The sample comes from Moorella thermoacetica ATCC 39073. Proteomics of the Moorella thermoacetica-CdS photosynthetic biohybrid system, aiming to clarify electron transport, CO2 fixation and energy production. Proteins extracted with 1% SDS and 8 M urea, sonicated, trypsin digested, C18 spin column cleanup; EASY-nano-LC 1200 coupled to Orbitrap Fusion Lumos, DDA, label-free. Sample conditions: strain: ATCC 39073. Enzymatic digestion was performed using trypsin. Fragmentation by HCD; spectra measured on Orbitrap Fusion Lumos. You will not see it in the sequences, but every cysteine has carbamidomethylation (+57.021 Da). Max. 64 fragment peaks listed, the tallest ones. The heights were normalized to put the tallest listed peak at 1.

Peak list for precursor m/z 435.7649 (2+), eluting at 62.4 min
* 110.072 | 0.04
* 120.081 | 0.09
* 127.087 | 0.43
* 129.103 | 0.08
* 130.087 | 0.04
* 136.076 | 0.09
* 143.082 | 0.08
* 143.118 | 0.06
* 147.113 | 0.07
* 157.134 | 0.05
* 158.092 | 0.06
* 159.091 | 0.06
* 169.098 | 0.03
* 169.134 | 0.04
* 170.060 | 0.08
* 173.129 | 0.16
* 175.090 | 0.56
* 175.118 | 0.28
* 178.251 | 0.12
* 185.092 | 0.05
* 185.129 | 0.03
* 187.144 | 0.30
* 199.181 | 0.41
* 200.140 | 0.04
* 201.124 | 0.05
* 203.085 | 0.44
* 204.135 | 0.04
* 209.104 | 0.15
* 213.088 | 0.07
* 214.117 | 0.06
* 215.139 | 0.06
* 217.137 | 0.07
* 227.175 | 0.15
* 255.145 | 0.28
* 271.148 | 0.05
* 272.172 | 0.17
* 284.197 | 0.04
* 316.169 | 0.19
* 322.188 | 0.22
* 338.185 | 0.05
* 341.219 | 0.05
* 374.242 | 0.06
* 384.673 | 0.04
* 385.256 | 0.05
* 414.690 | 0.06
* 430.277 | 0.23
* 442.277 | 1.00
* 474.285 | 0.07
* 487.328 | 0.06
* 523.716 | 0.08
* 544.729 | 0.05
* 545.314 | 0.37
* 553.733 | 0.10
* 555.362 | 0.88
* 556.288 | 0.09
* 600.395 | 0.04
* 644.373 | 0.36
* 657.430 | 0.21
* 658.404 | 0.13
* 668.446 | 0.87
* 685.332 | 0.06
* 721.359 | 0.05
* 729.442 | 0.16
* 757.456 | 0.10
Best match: AMLLGIPR (confident)
Elemental formula: C39H71N11O9S; Calculated monoisotopic mass: 869.5157 Da; Error: -0.5 ppm; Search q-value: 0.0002; Peptide ends: one end was not made by the enzyme; Stretches of unproven order: A1-M2
Marked peaks:
158.09,y1-NH3
175.09,a2
175.12,y1
199.18,internal LL-CO
203.09,b2
227.18,internal LL
255.15,y2-NH3
272.17,y2
284.20,internal LLG
316.17,b3
385.26,y3
442.28,y4
555.36,y5
668.45,y6